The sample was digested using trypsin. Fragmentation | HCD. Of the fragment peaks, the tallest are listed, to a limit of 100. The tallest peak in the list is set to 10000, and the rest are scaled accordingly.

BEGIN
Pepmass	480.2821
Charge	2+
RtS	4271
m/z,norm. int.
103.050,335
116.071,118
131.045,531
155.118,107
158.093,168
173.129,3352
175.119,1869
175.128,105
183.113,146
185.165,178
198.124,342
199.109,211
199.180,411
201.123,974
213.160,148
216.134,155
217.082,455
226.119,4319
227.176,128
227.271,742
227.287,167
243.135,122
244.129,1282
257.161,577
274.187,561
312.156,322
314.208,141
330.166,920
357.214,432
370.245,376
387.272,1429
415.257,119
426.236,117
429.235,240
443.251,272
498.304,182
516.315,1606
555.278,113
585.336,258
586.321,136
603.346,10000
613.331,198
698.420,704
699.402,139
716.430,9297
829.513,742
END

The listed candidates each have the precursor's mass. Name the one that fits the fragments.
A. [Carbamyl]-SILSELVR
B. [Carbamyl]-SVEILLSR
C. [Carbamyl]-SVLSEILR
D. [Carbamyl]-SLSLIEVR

(A)

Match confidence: very likely
Ion assignments: 103.050: a1; 131.045: b1; 158.093: y1-NH3; 173.129: int(LS-CO); 175.119: y1; 183.113: int(LS-H2O); 185.165: int(LV-CO); 199.180: int(IL-CO); 201.123: int(LS); 213.160: int(LV); 216.134: a2; 217.082: int(SE); 226.119: b2-H2O; 227.176: int(IL); 243.135: int(EL); 244.129: b2; 257.161: y2-NH3; 274.187: y2; 312.156: int(LSE-H2O); 314.208: int(ILS); 330.166: int(LSE); 357.214: b3; 370.245: y3-NH3; 387.272: y3; 415.257: y7 2+; 426.236: b4-H2O; 429.235: int(SELV); 443.251: int(ILSE); 498.304: y4-H2O; 516.315: y4; 555.278: b5-H2O; 585.336: y5-H2O; 586.321: y5-NH3; 603.346: y5; 698.420: y6-H2O; 699.402: y6-NH3; 716.430: y6; 829.513: y7